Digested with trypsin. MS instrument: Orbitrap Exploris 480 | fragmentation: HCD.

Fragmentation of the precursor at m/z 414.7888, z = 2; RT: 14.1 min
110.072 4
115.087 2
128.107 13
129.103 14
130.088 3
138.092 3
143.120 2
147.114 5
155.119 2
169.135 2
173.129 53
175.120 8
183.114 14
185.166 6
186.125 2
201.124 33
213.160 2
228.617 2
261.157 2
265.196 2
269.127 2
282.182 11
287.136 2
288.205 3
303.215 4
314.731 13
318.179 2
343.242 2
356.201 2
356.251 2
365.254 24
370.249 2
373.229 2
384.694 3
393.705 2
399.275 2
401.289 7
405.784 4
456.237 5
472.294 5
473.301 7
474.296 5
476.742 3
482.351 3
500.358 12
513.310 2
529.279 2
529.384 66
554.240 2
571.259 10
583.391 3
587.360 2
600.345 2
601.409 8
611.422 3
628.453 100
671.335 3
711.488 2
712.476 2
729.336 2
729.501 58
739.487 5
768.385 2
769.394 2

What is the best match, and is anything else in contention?
- VTVILRK	99%

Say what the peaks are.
[(129.103, "y1-H2O+"), (130.088, "y1-NH3+"), (147.114, "y1+"), (173.129, "a2+"), (183.114, "b2-H2O+"), (185.166, "internal VI-CO"), (201.124, "b2+"), (213.160, "internal VI"), (265.196, "y4++"), (282.182, "b3-H2O+"), (303.215, "y2+"), (314.731, "y5++"), (356.251, "y6-H2O++"), (365.254, "y6++"), (399.275, "y3-NH3+"), (405.784, "precursor-H2O++"), (482.351, "internal VILR"), (529.384, "y4+"), (611.422, "y5-NH3+"), (628.453, "y5+"), (711.488, "y6-H2O+"), (712.476, "y6-NH3+"), (729.501, "y6+")]

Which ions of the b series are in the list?
b2.

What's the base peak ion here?
The peak at m/z 628.453 belongs to y5+, i.e. the last 5 residues (VILRK), charge 1+.

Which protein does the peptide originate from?
Acyl-CoA carboxylase subunit beta (GFC01_05685, A0A6N7IP84, Desulfofundulus thermobenzoicus), residues 393 to 399; it is shared, with other genes numbering 1.